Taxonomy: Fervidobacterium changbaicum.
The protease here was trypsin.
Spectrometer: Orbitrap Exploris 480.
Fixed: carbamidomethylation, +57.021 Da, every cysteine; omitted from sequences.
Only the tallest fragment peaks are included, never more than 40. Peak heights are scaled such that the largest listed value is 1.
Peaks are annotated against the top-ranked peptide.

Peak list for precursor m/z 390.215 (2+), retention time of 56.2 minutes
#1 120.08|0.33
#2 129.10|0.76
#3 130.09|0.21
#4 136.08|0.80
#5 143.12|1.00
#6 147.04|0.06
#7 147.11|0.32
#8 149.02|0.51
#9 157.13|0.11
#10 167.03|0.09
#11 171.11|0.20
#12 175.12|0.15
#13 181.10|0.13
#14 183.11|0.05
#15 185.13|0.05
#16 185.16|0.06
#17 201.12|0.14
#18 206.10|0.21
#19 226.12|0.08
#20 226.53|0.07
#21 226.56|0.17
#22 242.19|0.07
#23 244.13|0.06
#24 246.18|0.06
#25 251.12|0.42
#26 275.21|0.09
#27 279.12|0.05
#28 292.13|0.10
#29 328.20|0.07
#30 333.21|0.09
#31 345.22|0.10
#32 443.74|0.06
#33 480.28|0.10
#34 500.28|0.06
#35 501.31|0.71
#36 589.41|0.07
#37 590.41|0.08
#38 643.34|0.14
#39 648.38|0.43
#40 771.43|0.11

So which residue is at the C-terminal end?
Arginine [R].

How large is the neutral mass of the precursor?
The value is 778.415 Da, the product of (m/z − 1.00728) and 2.

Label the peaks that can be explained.
y1: 175.12
y3: 345.22
y5: 501.31
y6: 648.38
b2: 279.12
y3-NH3: 328.20
a2: 251.12
immonium F: 120.08

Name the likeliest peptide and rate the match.
MFGVGIR
Posterior probability: 0.95